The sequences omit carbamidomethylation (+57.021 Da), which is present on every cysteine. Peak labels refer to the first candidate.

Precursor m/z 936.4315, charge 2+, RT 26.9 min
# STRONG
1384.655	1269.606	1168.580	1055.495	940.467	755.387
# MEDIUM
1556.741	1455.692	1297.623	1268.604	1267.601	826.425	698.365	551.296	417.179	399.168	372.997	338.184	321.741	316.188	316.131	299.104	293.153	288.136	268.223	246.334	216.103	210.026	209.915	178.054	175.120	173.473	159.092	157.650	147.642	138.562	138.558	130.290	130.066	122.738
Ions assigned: y1 +R (175.120), y2 +Y (338.184), y4 +NV (551.296), y5 +F (698.365), y6 +G (755.387), y7 +A (826.425), y8 +N (940.467), y9 +D (1055.495), y10 +I (1168.580), y11 +E (1297.623), y12 +S (1384.655), y13 +A (1455.692), y14 +T (1556.741), b2 +WE (316.131), b3 +T (417.179), b3-H2O (399.168), a2 (288.136), immonium W (159.092)
Leading candidate: WETASEIDNAGFNVYR, probability 99%
PTMs: none
Calculated mass: 1870.8486 Da
Precursor mass error: -0.1 ppm
Explained intensity: 62%
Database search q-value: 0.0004
Measured neutral mass: 1870.848 Da

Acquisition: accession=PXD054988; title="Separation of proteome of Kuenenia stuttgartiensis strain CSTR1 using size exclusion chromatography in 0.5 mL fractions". Species of origin: Candidatus Kuenenia stuttgartensis. Conditions of this sample: run type: fraction series; strain: CSTR1; material: cell extract; extract: size exclusion fraction F4 (0.5 mL); fraction: F4. Proteins were proteolysed with trypsin. Run on Orbitrap Fusion, fragmented with HCD.